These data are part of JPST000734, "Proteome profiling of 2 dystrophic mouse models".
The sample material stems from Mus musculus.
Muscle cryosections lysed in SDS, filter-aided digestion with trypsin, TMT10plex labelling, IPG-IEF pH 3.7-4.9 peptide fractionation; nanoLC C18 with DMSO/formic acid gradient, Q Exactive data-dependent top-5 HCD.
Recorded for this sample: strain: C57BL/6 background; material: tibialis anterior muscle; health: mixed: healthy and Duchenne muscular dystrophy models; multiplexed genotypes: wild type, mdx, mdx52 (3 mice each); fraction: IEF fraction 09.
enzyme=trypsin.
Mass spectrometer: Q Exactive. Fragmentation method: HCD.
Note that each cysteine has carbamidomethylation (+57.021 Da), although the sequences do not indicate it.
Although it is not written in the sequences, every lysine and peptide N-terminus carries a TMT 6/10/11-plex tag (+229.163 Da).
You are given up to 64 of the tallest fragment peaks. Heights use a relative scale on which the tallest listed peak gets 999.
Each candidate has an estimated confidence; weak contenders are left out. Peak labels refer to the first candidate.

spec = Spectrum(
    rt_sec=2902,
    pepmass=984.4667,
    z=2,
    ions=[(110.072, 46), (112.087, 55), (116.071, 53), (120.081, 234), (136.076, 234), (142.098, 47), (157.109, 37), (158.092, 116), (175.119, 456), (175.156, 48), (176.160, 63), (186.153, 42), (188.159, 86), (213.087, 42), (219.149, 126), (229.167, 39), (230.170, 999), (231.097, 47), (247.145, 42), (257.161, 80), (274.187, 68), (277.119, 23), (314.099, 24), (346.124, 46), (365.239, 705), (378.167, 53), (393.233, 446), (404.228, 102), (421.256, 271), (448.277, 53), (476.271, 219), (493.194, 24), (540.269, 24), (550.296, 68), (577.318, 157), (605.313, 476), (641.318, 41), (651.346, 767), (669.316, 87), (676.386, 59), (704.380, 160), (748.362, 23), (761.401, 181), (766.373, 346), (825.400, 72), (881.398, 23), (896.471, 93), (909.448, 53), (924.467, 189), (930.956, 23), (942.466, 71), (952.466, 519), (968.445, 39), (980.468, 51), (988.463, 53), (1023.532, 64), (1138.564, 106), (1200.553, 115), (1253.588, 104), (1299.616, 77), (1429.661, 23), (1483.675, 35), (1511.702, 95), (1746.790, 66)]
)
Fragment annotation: 175.119 is y1+ +R, 274.187 is y2+ +V, 421.256 is y3+ +F, 550.296 is y4+ +E, 651.346 is y5+ +T, 766.373 is y6+ +D, 881.398 is y7+ +D, 980.468 is y8+ +V, 1200.553 is y10+ +GY, 1299.616 is y11+ +V, 393.233 is b1+ +Y, 540.269 is b2+ +M[Oxidation], 669.316 is b3+ +E, 825.400 is b5+ +VG, 988.463 is b6+ +Y, 157.109 is y1-H2O+, 158.092 is y1-NH3+, 257.161 is y2-NH3+, 404.228 is y3-NH3+, 748.362 is y6-H2O+, 1511.702 is y13-CH4SO+, 476.271 is b2-CH4SO+, 605.313 is b3-CH4SO+, 704.380 is b4-CH4SO+, 761.401 is b5-CH4SO+, 924.467 is b6-CH4SO+, 1023.532 is b7-CH4SO+, 1138.564 is b8-CH4SO+, 1253.588 is b9-CH4SO+, 1483.675 is b11-CH4SO+, 365.239 is a1+, 641.318 is a3+, 952.466 is p-CH4SO++, 213.087 is int(TE-H2O), 219.149 is int(FV-CO), 231.097 is int(TE), 247.145 is int(FV), 277.119 is int(EF), 346.124 is int(DTE), 378.167 is int(YVD), 493.194 is int(YVDD), 112.087 is immonium R-NH3, 120.081 is immonium F, 136.076 is immonium Y, 230.170 is intact tag
Potential peptides:
* YM[Oxidation]EVGYVDDTEFVR - firm, 99%
Mods: oxidation on M2; Elemental formula: C85[13C]4H131N18[15N]O29S; Precursor error: +0.2 ppm; Matched intensity: 88%; Bonds covered: 13 of 13; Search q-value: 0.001; Observed mass: 1966.919 Da